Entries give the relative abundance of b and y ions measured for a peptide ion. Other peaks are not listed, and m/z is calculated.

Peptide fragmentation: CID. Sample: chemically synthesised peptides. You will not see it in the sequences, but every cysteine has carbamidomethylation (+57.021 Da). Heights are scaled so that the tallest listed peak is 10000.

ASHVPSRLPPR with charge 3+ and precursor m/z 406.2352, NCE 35
> 296.135/1364 (b3)
> 368.198/455 (b7^2+)
> 369.224/682 (y3)
> 395.204/1591 (b4)
> 411.751/5683 (y7^2+)
> 461.285/10000 (y8^2+)
> 482.309/455 (y4)
> 529.815/5683 (y9^2+)
> 573.331/682 (y10^2+)

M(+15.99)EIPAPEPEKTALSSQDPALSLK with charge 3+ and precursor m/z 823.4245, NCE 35
> 277.085/300 (b2)
> 347.229/100 (y3)
> 390.169/1300 (b3)
> 558.259/200 (b5)
> 628.403/500 (y6)
> 655.818/300 (b12^2+)
> 712.361/500 (b13^2+)
> 729.912/200 (y14^2+)
> 743.430/400 (y7)
> 755.877/300 (b14^2+)
> 784.355/300 (b7)
> 794.433/400 (y15^2+)
> 799.393/300 (b15^2+)
> 842.959/200 (y16^2+)
> 863.422/300 (b16^2+)
> 871.488/300 (y8)
> 920.935/500 (b17^2+)
> 956.007/900 (y18^2+)
> 958.520/400 (y9)
> 991.526/100 (y19^2+)
> 1004.980/200 (b19^2+)
> 1040.052/10000 (y20^2+)
> 1045.552/700 (y10)
> 1061.522/400 (b20^2+)
> 1096.594/500 (y21^2+)
> 1105.038/300 (b21^2+)
> 1158.636/400 (y11)
> 1161.115/100 (y22^2+)
> 1161.580/100 (b22^2+)

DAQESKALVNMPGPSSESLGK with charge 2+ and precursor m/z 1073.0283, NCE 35
> 404.250/300 (y4)
> 444.173/300 (b4)
> 531.205/400 (b5)
> 533.293/100 (y5)
> 620.325/200 (y6)
> 642.816/200 (b12^2+)
> 659.299/300 (b6)
> 730.337/900 (b7)
> 804.410/800 (y8)
> 807.930/300 (y16^2+)
> 843.421/1400 (b8)
> 851.446/1100 (y17^2+)
> 861.431/900 (y9)
> 914.923/100 (b18^2+)
> 915.967/500 (y18^2+)
> 942.489/2100 (b9)
> 958.484/10000 (y10)
> 971.465/400 (b19^2+)
> 979.996/200 (y19^2+)
> 999.975/100 (b20^2+)
> 1015.515/3101 (y20^2+)
> 1056.532/600 (b10)
> 1089.525/1899 (y11)
> 1187.573/2200 (b11)
> 1203.567/4800 (y12)
> 1284.625/300 (b12)
> 1302.636/3000 (y13)
> 1341.647/200 (b13)
> 1415.720/1801 (y14)
> 1486.757/2300 (y15)
> 1614.852/200 (y16)
> 1701.884/200 (y17)
> 1741.806/300 (b17)
> 1941.922/200 (b19)

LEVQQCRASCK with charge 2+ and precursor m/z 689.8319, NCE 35
> 243.134/1111 (b2)
> 307.143/1111 (y2)
> 342.202/370 (b3)
> 391.176/185 (y6^2+)
> 394.175/926 (y3)
> 455.205/555 (y7^2+)
> 457.729/185 (b7^2+)
> 465.213/1111 (y4)
> 470.261/370 (b4)
> 493.248/185 (b8^2+)
> 519.234/2037 (y8^2+)
> 536.764/370 (b9^2+)
> 568.769/10000 (y9^2+)
> 598.320/1111 (b5)
> 616.779/1111 (b10^2+)
> 621.314/1111 (y5)
> 633.290/3704 (y10^2+)
> 781.344/2778 (y6)
> 909.403/2964 (y7)
> 914.451/926 (b7)
> 985.488/1666 (b8)
> 1037.462/1482 (y8)
> 1072.520/2593 (b9)
> 1136.530/1111 (y9)
> 1232.551/741 (b10)
> 1265.573/185 (y10)

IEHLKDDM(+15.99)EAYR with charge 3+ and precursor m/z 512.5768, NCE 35
> 243.134/690 (b2)
> 311.190/115 (b5^2+)
> 338.182/345 (y2)
> 343.152/230 (y5^2+)
> 380.193/690 (b3)
> 400.666/115 (y6^2+)
> 409.219/690 (y3)
> 426.217/1264 (b7^2+)
> 458.179/115 (y7^2+)
> 493.277/230 (b4)
> 522.227/920 (y8^2+)
> 538.262/690 (y4)
> 564.255/115 (b9^2+)
> 578.769/1839 (y9^2+)
> 621.372/230 (b5)
> 647.298/10000 (y10^2+)
> 685.297/690 (y5)
> 711.820/920 (y11^2+)
> 736.399/115 (b6)
> 800.324/115 (y6)
> 851.426/230 (b7)
> 915.351/345 (y7)
> 1043.446/345 (y8)

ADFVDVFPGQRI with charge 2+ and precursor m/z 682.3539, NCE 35
> 288.203/300 (y2)
> 433.208/300 (b4)
> 473.283/400 (y4)
> 548.235/1200 (b5)
> 570.336/10000 (y5)
> 589.322/100 (y10^2+)
> 616.807/1300 (b11^2+)
> 646.835/300 (y11^2+)
> 647.304/3000 (b6)
> 717.404/5801 (y6)
> 794.372/5000 (b7)
> 816.473/1400 (y7)
> 891.425/300 (b8)
> 931.500/1300 (y8)
> 1076.505/400 (b10)

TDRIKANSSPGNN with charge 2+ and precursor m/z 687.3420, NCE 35
> 373.183/2200 (b3)
> 401.178/200 (y4)
> 443.741/300 (b8^2+)
> 486.267/2000 (b4)
> 487.257/700 (b9^2+)
> 488.210/10000 (y5)
> 535.783/100 (b10^2+)
> 564.294/500 (b11^2+)
> 575.242/4299 (y6)
> 579.305/5601 (y11^2+)
> 614.362/7402 (b5)
> 621.315/1000 (b12^2+)
> 636.818/900 (y12^2+)
> 760.322/2000 (y8)
> 799.442/5898 (b7)
> 886.474/8599 (b8)
> 888.417/1700 (y9)
> 973.506/1100 (b9)
> 1001.501/700 (y10)

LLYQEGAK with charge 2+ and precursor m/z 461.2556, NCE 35
> 227.175/2600 (b2)
> 275.171/200 (y3)
> 348.172/700 (y6^2+)
> 390.239/300 (b3)
> 404.214/400 (y4)
> 404.714/300 (y7^2+)
> 532.273/700 (y5)
> 695.336/10000 (y6)
> 775.398/200 (b7)
> 808.420/500 (y7)